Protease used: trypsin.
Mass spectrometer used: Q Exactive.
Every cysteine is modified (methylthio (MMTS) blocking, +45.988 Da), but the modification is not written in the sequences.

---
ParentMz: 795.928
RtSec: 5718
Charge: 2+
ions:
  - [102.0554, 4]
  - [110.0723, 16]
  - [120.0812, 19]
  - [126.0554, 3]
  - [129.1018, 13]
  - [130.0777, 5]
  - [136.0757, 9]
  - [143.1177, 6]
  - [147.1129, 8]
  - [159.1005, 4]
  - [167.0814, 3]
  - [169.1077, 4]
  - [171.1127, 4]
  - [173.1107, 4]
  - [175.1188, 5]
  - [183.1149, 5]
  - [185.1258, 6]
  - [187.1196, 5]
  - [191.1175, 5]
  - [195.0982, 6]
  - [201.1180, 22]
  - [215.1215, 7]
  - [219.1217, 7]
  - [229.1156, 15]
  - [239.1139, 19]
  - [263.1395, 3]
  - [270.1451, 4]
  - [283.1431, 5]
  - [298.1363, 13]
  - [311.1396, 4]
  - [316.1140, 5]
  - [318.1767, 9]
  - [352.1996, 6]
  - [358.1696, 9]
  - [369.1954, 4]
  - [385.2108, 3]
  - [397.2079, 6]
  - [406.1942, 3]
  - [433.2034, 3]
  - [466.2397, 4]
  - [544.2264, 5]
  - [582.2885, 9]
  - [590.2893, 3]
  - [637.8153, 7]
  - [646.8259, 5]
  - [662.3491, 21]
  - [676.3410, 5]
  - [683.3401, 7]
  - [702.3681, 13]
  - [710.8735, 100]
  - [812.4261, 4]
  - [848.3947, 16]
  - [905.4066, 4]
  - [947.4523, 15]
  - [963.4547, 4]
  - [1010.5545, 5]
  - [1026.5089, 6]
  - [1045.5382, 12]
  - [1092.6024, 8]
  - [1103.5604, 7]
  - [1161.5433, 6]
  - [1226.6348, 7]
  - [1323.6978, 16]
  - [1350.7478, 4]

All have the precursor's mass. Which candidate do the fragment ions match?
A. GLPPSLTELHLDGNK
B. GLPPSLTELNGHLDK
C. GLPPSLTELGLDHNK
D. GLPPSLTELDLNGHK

A, namely GLPPSLTELHLDGNK.

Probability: 0.99
Fragment annotation: 102.06 -> imm. E; 110.07 -> imm. H; 129.10 -> y1-H2O; 143.12 -> a2; 147.11 -> y1; 171.11 -> b2; 318.18 -> y3; 433.20 -> y4; 662.35 -> y12²⁺; 683.34 -> y6; 702.37 -> y13-NH3²⁺; 710.87 -> y13²⁺; 1026.51 -> y9; 1226.63 -> y11; 1323.70 -> y12